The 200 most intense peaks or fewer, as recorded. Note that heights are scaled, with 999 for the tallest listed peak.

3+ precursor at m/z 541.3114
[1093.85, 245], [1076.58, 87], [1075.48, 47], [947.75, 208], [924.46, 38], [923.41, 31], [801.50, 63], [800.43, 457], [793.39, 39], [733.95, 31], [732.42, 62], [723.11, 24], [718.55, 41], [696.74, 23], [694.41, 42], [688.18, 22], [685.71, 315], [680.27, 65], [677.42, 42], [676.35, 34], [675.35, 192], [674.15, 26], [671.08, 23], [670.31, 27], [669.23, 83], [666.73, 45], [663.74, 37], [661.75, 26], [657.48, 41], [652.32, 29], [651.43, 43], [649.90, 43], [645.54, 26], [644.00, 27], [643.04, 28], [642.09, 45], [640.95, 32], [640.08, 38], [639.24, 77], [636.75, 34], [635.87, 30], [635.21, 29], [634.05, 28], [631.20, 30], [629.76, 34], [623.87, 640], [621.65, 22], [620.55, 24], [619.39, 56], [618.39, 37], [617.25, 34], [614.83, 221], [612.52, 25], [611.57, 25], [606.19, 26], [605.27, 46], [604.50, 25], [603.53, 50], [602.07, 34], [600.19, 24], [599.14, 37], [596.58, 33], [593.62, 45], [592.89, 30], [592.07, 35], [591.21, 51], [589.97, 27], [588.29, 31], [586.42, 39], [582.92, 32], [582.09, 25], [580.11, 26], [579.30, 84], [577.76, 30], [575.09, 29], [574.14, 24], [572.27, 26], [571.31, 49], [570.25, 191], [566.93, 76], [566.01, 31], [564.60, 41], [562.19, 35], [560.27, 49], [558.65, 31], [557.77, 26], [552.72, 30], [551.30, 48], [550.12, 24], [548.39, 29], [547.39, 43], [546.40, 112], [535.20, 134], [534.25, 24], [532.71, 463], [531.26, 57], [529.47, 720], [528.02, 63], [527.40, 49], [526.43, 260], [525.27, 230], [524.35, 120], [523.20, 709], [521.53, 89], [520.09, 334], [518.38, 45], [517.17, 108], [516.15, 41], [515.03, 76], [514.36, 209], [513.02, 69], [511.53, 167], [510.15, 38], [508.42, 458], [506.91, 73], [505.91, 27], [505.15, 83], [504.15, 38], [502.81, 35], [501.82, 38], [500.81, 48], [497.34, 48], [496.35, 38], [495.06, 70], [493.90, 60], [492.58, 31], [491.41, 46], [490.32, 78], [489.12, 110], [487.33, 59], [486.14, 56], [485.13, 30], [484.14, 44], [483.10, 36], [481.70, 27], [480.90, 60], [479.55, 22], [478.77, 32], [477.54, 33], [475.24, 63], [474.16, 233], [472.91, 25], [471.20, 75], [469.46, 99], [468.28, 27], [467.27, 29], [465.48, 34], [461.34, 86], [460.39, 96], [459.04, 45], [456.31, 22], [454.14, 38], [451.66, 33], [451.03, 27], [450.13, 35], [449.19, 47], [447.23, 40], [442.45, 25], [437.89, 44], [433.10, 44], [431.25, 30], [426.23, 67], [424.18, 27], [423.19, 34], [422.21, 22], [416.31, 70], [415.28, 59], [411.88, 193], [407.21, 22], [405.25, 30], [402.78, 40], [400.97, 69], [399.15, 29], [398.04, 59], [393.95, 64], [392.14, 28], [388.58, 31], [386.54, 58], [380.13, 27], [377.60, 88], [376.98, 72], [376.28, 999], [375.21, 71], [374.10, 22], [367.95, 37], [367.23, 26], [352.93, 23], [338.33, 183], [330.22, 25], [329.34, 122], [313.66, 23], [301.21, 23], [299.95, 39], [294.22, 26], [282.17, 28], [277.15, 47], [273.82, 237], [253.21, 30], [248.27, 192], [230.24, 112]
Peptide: [TMT6plex]-AGLVDDFEK[Acetyl]K[TMT6plex]
P(correct): 99%
Calculated mass: 1620.9129 Da | Precursor mass error: -0.3 ppm | Bonds covered: 7 of 9 | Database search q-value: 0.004 | From protein: ATP synthase peripheral stalk subunit d, mitochondrial (ATP5PD, O75947) | Position in protein: 64-73 | Measured neutral mass: 1620.912 Da
Assignments:
y1 376.28
y2 546.40
y2^2 273.82
y3 675.35
y3^2 338.33
y4^2 411.88
y5^2 469.46
b1 301.21
b4 570.25
b6 800.43
b7^2 474.16
b8 1076.58
b9^2 623.87
y5-H2O^2 460.39
b9-H2O^2 614.83
y2 13C 547.39
b4 13C 571.31
y3 13C 676.35
b6 13C 801.50

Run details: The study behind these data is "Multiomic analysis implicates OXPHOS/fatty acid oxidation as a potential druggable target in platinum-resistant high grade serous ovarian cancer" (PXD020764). Source organism: Homo sapiens. Sample details: material: cells; health: high grade serous ovarian cancer; extract: acetyl-lysine peptide enrichment (acetylome); multiplexed conditions: cell line pairs (platinum-sensitive and resistant), carboplatin 8 h, 24 h or vehicle, plus bridge channel. Protease used: trypsin. Spectra were recorded on Orbitrap Fusion using CID fragmentation. The fragment scans are low resolution (about ±0.5 m/z).